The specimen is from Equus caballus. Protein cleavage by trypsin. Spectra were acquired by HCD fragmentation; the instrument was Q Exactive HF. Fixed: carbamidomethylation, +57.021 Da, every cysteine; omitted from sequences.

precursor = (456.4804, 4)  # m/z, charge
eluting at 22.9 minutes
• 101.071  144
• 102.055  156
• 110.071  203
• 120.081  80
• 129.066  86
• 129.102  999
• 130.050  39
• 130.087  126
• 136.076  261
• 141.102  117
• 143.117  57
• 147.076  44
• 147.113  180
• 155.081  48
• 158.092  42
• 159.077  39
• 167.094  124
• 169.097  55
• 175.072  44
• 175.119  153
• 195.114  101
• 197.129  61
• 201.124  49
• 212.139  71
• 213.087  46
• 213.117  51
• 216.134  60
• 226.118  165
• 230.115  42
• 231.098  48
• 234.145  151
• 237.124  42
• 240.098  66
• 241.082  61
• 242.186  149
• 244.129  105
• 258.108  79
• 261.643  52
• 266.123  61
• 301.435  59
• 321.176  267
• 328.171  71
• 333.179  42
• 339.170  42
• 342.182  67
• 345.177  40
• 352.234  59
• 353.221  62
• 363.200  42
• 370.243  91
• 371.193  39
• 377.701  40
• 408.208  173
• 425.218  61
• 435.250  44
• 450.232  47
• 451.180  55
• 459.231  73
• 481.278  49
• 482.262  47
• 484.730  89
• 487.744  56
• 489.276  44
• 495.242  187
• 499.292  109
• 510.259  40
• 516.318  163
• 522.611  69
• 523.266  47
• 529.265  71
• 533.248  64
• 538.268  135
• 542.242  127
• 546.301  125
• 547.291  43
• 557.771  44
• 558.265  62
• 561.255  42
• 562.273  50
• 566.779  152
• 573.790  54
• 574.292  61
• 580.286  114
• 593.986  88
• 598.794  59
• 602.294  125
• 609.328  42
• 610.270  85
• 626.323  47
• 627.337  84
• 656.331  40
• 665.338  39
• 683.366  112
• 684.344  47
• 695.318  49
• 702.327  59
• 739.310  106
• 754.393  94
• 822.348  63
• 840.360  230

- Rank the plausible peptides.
  KLQEQLDKTEDSSSSK
Est. probability: 0.99

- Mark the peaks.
  101.07 = imm. Q, 102.06 = imm. E, 129.10 = y1-H2O, 130.09 = y1-NH3, 147.11 = y1, 216.13 = y2-H2O, 234.15 = y2, 242.19 = b2, 321.18 = y3, 345.18 = int DKT, 352.23 = b3-H2O, 353.22 = b3-NH3, 370.24 = b3, 371.19 = int LQE, 408.21 = y4, 481.28 = b4-H2O, 482.26 = b4-NH3, 484.73 = y9(2+), 495.24 = y5, 499.29 = b4, 542.24 = y10(2+), 598.79 = y11(2+), 609.33 = b5-H2O, 610.27 = y6, 656.33 = b11-NH3(2+), 739.31 = y7, 822.35 = y8-H2O, 840.36 = y8

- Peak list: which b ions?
  b2, b3 and b4.

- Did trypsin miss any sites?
  Missed cleavage count: 2; located after K1 and K8.

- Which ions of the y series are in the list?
  y1, y2, y3, y4, y5, y6, y7, y8, y9, y10 and y11.

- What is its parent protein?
  Ribosome-binding protein 1 (RRBP1, F7D6B3), residues 1419 to 1434.